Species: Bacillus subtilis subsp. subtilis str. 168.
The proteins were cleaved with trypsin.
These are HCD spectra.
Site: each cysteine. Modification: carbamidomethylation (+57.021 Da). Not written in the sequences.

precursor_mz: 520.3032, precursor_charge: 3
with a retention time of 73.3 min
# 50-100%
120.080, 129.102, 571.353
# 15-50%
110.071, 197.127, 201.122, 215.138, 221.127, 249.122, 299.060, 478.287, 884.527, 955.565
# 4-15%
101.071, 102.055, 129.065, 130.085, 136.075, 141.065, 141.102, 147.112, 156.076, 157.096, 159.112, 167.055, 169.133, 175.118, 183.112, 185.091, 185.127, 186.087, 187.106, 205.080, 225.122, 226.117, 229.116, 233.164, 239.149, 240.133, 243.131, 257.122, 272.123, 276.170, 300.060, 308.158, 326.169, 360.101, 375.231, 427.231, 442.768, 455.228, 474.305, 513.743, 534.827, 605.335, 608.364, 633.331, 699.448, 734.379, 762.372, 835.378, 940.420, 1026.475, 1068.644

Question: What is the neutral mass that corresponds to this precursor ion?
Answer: The expression (m/z − 1.00728) × 3 evaluates to 1557.888 Da.

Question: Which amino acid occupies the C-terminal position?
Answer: Arginine (R)

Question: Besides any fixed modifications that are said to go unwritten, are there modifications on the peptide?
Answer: Negative.

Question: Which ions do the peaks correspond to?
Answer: 175.118 [y1+ +R] | 276.170 [y2+ +T] | 375.231 [y3+ +V] | 474.305 [y4+ +V] | 571.353 [y5+ +P] | 699.448 [y6+ +K] | 884.527 [y8+ +GQ] | 442.768 [y8++] | 955.565 [y9+ +A] | 478.287 [y9++] | 1068.644 [y10+ +I] | 534.827 [y10++] | 608.364 [y11++ +F] | 243.131 [b2+ +EL] | 225.122 [b2-H2O+] | 326.169 [b3-H2O+] | 102.055 [a1+] | 215.138 [a2+] | 257.122 [internal AGQ] | 101.071 [immonium Q] | 120.080 [immonium F]

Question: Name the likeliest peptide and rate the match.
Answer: ELTFIAGQKPVVTR (very high, 99%)

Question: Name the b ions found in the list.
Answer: b2.

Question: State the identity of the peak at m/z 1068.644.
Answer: m/z 1068.644 is y10+: the last 10 residues (IAGQKPVVTR), charge 1+.

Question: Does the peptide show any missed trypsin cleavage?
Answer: No, none.